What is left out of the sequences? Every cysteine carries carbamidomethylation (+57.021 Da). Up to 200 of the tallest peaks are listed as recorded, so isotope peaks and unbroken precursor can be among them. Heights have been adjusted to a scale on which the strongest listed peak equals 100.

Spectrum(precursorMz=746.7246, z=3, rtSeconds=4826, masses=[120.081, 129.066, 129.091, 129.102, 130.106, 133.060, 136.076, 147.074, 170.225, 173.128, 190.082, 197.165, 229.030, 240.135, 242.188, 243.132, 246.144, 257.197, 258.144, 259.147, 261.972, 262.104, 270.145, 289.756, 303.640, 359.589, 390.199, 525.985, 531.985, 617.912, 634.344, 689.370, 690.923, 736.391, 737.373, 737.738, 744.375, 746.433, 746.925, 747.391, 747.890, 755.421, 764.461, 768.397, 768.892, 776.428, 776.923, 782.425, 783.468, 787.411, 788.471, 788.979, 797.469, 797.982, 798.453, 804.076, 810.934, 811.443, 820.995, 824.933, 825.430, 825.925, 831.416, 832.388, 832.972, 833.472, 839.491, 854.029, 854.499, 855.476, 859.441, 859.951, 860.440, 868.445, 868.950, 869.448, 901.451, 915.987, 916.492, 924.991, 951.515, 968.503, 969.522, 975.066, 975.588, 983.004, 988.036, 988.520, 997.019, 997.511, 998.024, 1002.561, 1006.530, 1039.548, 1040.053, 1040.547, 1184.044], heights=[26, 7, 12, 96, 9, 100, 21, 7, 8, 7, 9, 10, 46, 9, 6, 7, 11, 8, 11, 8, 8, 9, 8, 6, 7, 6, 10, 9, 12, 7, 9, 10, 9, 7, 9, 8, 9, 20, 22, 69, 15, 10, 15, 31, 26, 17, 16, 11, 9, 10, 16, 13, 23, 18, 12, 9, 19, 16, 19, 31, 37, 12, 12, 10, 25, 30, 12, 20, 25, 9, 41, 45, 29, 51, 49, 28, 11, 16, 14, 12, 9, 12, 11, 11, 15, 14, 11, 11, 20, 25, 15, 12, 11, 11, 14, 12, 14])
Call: KLLEGEETRFSTSGLSISGLN
P(correct): 90%
Modifications: none
Chemical formula: C96H160N26O35
Calculated monoisotopic mass: 2237.1539 Da
Precursor mass error: -0.9 ppm
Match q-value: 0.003
Protein match: Alpha-internexin (INA, Q16352)
Position in protein: 398-418
Peptide ends: one end was not made by the enzyme
Stretches of unproven order: K1-L2, L3-G14
Ions assigned: 120.081 is imm F, 133.060 is y1, 240.135 is int(SGL-H2O), 242.188 is b2, 246.144 is y2, 258.144 is int(SGL), 390.199 is y4, 768.397 is b14++, 768.892 is b14++ M+1, 824.933 is b15++, 825.430 is b15++ M+1, 825.925 is b15++ M+2, 859.441 is b16-H2O++, 868.445 is b16++, 868.950 is b16++ M+1, 869.448 is b16++ M+2, 915.987 is b17-H2O++, 916.492 is b17-H2O++ M+1, 924.991 is b17++, 968.503 is b18++, 988.520 is b19-NH3++, 997.019 is b19++, 1039.548 is b9-NH3, 1040.547 is b9-NH3 M+1

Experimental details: Organism of origin: Homo sapiens. Sample conditions: material: frontal cortex; clinical group: Alzheimer's disease. Proteolysis was carried out with Lys-N. Note that the data were acquired on Orbitrap Eclipse with HCD fragmentation.